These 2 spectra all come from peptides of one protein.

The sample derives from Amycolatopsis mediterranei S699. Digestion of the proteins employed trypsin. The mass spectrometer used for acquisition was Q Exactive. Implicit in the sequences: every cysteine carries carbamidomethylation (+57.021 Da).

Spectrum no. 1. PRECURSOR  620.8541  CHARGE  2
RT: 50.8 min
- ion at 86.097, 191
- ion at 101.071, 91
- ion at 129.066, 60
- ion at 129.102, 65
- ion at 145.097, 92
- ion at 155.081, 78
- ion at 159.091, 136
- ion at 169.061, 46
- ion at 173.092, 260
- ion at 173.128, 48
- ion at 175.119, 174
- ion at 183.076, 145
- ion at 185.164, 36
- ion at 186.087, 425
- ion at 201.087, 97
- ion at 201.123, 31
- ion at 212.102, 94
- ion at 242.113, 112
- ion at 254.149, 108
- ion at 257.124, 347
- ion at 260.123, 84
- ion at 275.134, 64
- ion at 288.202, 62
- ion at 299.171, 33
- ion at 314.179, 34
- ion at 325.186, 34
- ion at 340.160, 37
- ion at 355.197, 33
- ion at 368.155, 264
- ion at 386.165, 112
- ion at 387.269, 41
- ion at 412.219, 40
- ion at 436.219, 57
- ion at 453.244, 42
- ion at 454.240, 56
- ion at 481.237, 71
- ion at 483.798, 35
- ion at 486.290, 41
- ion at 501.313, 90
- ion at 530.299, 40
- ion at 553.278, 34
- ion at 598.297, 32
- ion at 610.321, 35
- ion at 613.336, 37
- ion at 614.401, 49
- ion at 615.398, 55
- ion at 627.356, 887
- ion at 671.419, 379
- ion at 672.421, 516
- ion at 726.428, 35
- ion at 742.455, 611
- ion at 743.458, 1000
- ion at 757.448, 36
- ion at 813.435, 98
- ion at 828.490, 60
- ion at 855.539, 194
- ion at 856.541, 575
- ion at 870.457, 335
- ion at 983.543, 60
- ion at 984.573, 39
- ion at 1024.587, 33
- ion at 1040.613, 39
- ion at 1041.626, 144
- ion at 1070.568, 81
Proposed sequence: EAGQIAGLNVLR [99%]
Explained peaks: immonium L/I (86.097) | immonium Q (101.071) | a2 (173.092) | y1 (175.119) | b2-H2O (183.076) | b2 (201.087) | internal AGQ (257.124) | y2 (288.202) | internal GQI (299.171) | b4-H2O (368.155) | b4 (386.165) | y3 (387.269) | b5-H2O (481.237) | y4 (501.313) | y5 (614.401) | y6 (671.419) | y7 (742.455) | y8 (855.539) | y10 (1040.613)
Likely co-fragmented peptide: TASLGWPGGIAGR [z=2] - b3 (260.123) | y6 (530.299) | y7 (627.356) | y8 (813.435) | y9 (870.457) | y10 (983.543) | y11 (1070.568)

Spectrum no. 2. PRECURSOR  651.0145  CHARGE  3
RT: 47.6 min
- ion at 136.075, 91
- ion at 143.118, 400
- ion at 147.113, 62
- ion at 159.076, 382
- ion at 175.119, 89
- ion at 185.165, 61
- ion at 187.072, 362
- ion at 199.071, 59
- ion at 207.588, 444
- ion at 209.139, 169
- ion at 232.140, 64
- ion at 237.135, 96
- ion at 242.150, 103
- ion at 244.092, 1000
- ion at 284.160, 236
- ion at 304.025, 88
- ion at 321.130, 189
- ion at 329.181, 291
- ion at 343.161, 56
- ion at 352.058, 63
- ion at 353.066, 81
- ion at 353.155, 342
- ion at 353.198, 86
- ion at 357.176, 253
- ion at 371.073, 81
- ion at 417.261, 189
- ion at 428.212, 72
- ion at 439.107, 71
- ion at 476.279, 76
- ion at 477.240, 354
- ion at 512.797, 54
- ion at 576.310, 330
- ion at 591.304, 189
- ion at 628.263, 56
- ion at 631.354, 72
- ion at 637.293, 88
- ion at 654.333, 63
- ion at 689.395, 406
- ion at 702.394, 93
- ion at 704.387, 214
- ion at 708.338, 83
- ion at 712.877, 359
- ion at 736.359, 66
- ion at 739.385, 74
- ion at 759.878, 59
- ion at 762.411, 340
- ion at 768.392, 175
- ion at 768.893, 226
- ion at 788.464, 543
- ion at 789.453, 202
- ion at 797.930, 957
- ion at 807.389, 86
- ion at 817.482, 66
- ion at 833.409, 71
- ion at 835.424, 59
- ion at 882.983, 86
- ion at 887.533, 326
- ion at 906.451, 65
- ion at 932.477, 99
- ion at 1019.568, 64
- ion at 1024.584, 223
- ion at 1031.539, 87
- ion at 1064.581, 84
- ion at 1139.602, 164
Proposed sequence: DAGIAVGDIDHVVLVGGSTR [99%]
Explained peaks: a2 (159.076) | y1 (175.119) | b2 (187.072) | internal HV-CO (209.139) | internal HV (237.135) | internal AGI (242.150) | b3 (244.092) | a4 (329.181) | internal AVGD (343.161) | b4 (357.176) | b5 (428.212) | y5 (477.240) | y10²⁺ (512.797) | y6 (576.310) | y7 (689.395) | y14²⁺ (712.877) | y15²⁺ (762.411) | y8 (788.464) | y16²⁺ (797.930) | y18²⁺ (882.983) | y9 (887.533) | y10 (1024.584) | y11 (1139.602)

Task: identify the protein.
Chaperone protein DnaK (dnaK, A0A9R0P7W7).

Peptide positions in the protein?
EAGQIAGLNVLR (132-143), DAGIAVGDIDHVVLVGGSTR (299-318).

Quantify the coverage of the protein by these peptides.
The peptides cover 32 of the 624 residues, i.e. 5%.